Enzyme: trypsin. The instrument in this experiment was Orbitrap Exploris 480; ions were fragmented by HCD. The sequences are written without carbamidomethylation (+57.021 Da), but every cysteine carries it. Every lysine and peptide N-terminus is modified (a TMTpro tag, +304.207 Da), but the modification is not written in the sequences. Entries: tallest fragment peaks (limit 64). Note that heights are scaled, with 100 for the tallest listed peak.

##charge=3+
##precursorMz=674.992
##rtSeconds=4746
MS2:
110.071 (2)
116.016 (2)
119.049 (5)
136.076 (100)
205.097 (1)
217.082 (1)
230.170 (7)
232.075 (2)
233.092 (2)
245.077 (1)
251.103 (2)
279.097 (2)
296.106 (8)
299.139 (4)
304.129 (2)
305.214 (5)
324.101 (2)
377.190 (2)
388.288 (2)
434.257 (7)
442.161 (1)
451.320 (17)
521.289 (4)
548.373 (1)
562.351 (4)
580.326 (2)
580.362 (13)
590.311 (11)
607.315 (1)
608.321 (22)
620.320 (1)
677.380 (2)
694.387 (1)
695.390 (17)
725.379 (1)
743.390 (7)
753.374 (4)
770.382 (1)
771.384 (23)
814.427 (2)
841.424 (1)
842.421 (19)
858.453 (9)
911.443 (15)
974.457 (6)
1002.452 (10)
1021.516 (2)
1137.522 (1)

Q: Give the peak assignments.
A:
ion	m/z
y1 +K	451.320
y2 +E	580.362
y3 +D	695.390
y4 +Y	858.453
y5 +Y	1021.516
b1 +E	434.257
b2 +S	521.289
b3 +S	608.321
b4 +Y	771.384
b5 +A	842.421
b6 +C	1002.452
y2-18	562.351
y3-18	677.380
y4-17	841.424
b3-18	590.311
b4-18	753.374
a3	580.326
a4	743.390
a5	814.427
a6	974.457
internal DE-28	217.082
internal AC	232.075
internal SY-18	233.092
internal DE	245.077
internal SY	251.103
internal YD	279.097
internal CY-28	296.106
internal CY	324.101
internal YYD	442.161
imm Y	136.076
cleaved tag	305.214

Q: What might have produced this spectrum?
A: ESSYACYYDEK - high